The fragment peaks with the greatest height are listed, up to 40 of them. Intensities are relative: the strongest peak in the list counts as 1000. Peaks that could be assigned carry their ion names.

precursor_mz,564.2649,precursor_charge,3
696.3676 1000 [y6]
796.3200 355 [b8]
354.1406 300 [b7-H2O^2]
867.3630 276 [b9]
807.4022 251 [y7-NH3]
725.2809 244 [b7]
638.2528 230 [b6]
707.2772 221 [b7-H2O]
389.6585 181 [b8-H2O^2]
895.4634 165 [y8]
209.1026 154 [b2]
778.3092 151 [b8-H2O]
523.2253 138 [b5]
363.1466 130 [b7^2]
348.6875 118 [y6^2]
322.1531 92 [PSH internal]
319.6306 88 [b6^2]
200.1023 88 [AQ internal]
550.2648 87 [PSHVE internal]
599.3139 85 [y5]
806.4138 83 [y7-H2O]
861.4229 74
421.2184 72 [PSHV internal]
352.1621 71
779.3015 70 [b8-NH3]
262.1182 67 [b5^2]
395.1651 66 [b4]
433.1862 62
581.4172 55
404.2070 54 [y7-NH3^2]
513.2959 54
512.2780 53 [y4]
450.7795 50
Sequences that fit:
#1 HAADQDSAAQPSHVEK (99%)
Modifications: none | Molecular formula: C69H107N23O27 | Calculated mass: 1689.7707 Da | Intensity explained: 93% | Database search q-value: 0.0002 | Organism: Ramazzottius varieornatus | Precursor neutral mass: 1689.773 Da | Order not fixed by the main ion series: H1-A2, A3-D4, H13-K16

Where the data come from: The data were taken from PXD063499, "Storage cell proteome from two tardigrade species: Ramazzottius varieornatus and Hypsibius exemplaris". Species in the dataset: Ramazzottius varieornatus and Hypsibius exemplaris. Recorded for this sample: material: storage cells; treatment: starved 48 h. Enzyme: trypsin. Mass spectrometer: Orbitrap Exploris 480. Fragmentation method: HCD.